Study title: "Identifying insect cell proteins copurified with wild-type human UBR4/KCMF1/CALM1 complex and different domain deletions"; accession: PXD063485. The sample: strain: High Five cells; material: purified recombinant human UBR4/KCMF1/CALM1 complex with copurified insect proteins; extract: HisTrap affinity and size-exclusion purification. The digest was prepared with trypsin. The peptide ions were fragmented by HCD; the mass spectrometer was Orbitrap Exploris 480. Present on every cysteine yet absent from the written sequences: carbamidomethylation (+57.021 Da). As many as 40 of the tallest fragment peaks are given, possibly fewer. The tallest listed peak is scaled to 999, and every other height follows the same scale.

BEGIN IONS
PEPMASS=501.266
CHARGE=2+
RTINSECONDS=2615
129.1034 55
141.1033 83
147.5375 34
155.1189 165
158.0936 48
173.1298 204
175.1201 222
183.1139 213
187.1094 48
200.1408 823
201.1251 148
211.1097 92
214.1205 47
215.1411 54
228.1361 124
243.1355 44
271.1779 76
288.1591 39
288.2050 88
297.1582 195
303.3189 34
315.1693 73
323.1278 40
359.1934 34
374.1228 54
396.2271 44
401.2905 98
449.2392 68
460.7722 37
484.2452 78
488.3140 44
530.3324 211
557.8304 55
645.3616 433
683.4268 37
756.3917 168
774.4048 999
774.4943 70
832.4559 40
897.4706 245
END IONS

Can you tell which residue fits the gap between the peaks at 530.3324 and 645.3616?
The residue mass of aspartate (D) is 115.0269, which matches the gap of 115.0292.

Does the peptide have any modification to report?
The answer is no.

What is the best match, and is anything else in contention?
#1 NLEDELLR	99%

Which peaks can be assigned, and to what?
y1 at 175.12 | y2 at 288.21 | y3 at 401.29 | y4 at 530.33 | y5 at 645.36 | y6 at 774.40 | b2 at 228.14 | y1-NH3 at 158.09 | y2-NH3 at 271.18 | y6-H2O at 756.39 | b2-NH3 at 211.11 | a2 at 200.14 | int. LE-CO at 215.14 | int. LE at 243.14 | int. EDE at 374.12

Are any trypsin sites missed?
No site was missed.